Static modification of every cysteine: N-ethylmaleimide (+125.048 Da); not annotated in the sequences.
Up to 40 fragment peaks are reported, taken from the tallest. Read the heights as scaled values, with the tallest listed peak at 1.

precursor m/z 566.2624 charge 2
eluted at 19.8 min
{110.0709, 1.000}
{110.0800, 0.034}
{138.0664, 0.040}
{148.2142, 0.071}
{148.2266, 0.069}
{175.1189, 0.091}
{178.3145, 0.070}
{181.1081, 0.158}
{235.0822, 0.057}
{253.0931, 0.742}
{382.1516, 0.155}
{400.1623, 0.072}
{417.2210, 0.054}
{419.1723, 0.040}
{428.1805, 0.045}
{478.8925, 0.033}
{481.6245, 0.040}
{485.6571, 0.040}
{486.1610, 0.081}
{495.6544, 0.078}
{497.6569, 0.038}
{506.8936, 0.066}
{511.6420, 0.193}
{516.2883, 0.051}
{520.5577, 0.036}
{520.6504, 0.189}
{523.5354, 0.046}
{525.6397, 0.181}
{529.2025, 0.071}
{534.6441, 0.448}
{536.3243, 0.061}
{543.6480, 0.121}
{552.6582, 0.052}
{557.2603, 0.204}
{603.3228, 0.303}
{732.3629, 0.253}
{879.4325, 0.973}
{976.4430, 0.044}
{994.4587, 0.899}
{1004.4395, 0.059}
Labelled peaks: 110.0709 = Imm-H; 175.1189 = y1; 235.0822 = b2-H2O; 253.0931 = b2; 382.1516 = b3-H2O; 400.1623 = b3; 417.2210 = y3; 516.2883 = y4; 529.2025 = b4; 557.2603 = precursor-H2O++; 603.3228 = y5; 732.3629 = y6; 879.4325 = y7; 976.4430 = y8-H2O; 994.4587 = y8
Peptide candidates:
#1 HDFESVNQR 99%
Modified residues: none
Molecular formula: C47H70N16O17
Theoretical neutral mass: 1130.5105 Da
Share of listed intensity explained: 68%
Backbone bonds with an ion: 7 of 8
Order not fixed by the main ion series: N7-Q8

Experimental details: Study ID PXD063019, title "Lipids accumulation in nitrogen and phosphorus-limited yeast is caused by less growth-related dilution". The study's record names Yarrowia lipolytica and Rhodotorula toruloides. Conditions of this sample: strain: IFO0880; material: cells; method: label-free data-dependent acquisition, Orbitrap Fusion Lumos. The sample was digested using trypsin. Dissociation method: HCD.